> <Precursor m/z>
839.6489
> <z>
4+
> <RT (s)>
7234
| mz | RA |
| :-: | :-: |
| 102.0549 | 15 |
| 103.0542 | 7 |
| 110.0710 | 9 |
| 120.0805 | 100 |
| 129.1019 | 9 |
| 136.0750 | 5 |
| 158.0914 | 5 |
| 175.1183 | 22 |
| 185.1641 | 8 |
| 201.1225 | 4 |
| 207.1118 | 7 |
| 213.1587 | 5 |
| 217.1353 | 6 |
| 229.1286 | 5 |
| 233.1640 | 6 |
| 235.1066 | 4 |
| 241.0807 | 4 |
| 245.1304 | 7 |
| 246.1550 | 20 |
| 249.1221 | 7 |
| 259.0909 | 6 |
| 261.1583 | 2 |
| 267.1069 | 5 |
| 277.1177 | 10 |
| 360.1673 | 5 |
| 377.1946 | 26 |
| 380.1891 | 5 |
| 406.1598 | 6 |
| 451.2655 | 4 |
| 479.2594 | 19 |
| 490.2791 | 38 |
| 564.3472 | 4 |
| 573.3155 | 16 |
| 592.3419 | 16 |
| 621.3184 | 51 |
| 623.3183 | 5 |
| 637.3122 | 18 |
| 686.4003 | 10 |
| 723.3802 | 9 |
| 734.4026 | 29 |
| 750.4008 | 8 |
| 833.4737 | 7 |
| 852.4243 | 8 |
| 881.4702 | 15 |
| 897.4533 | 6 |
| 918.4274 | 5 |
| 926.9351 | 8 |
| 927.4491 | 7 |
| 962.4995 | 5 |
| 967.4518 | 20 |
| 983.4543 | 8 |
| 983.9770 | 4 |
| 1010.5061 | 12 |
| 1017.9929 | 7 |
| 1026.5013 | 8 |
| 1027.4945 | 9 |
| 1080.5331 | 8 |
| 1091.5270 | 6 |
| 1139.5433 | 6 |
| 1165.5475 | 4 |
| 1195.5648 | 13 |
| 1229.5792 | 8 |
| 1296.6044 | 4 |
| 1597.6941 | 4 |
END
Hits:
1) VIEHIMEDLDTN[Deamidated]ADKQLSFEEFIM[Oxidation]LMAR (possible, 55%)
2) VIEHIMEDLDTNADKQ[Deamidated]LSFEEFIM[Oxidation]LMAR (unlikely, 20%)
Positional isomers that this scan does not fully resolve.
Measured neutral mass: 3354.566 Da
Fragment ions under the best match: y1 (175.12), y2 (246.16), y3 (377.19), y4 (490.28), y5 (637.31), y6 (750.40), y7 (897.45), y8 (1026.50), b2 (213.16), b4 (479.26), b5 (592.34), b6 (723.38), b7 (852.42), b8 (967.45), b9 (1080.53), b10 (1195.56), b11 (1296.60), b14 (1597.69), b17(2+) (983.98), b18(2+) (1027.49), b20(2+) (1165.55), y1-NH3 (158.09), y2-NH3 (229.13), y3-NH3 (360.17), y5-CH4SO (573.32), y6-CH4SO (686.40), b16-H2O(2+) (918.43), a2 (185.16), a4 (451.27), a5 (564.35), int(LS) (201.12), int(SF-CO) (207.11), int(IM-CO) (217.14), int(FI-CO) (233.16), int(SF) (235.11), int(EE-H2O) (241.08), int(IM) (245.13), int(FE-CO) (249.12), int(EE) (259.09), int(FI) (261.16), int(EH) (267.11), int(FE) (277.12), int(IEH) (380.19), int(FEE) (406.16), imm. E (102.05), imm. H (110.07), imm. F (120.08)

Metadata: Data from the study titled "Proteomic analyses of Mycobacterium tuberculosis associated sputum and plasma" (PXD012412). The study's record names Mycobacterium tuberculosis and Homo sapiens. Recorded for this sample: extract: FASP tryptic digest. Enzymatic digestion was performed using trypsin. Acquired on Q Exactive with HCD.